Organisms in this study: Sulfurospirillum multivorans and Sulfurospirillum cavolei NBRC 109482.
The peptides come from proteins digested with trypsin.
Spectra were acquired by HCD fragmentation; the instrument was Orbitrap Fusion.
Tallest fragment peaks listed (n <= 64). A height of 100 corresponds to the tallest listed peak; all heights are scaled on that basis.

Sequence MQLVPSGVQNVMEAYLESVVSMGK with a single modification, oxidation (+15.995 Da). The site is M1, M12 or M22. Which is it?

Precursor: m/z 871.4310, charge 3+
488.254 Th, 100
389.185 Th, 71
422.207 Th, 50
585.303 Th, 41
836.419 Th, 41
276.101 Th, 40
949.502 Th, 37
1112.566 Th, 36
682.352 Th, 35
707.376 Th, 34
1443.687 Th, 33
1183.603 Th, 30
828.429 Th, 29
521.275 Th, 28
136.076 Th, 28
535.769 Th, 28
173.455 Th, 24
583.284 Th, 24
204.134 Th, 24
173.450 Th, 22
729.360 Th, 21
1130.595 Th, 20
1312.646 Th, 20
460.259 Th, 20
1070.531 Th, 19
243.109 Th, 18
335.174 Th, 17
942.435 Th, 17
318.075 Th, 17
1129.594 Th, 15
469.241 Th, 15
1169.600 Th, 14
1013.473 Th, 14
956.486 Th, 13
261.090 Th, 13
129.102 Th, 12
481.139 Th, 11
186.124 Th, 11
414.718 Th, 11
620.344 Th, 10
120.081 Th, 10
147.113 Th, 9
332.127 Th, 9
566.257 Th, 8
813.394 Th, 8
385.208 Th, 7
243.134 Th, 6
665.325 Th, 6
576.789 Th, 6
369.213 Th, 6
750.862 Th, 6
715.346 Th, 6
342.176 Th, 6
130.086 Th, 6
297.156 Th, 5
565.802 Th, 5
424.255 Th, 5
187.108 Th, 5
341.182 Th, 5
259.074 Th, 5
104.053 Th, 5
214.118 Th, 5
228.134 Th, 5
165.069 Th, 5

Position of the modification: M1. Written out: M[Oxidation]QLVPSGVQNVMEAYLESVVSMGK. Take b3 at 389.185, b4 at 488.254 and b5 at 585.303: this evidence fits M1 and not M12. Ion(s) b3 at 389.185, y4 at 422.207 and b4 at 488.254: match for M1, no match for M22.

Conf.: very strong
Peak identities:
y1	147.113
y2	204.134
y3	335.174
y4	422.207
y5	521.275
y6	620.344
y7	707.376
y8	836.419
y9	949.502
y10	1112.566
y11	1183.603
y12	1312.646
y13	1443.687
b2	276.101
b3	389.185
b4	488.254
b5	585.303
b7	729.360
b8	828.429
b9	956.486
b10	1070.531
b11	1169.600
y1-H2O	129.102
y1-NH3	130.086
y2-H2O	186.124
y2-NH3	187.108
b2-NH3	259.074
b4-CH4SO	424.255
a4	460.259
internal NV	214.118
internal VQ	228.134
internal QN	243.109
internal LE	243.134
internal ME	261.090
internal MEA	332.127
internal VPSG	341.182
internal VQN	342.176
internal PSGVQ	469.241
internal PSGVQN	583.284
imm M	104.053
imm Y	136.076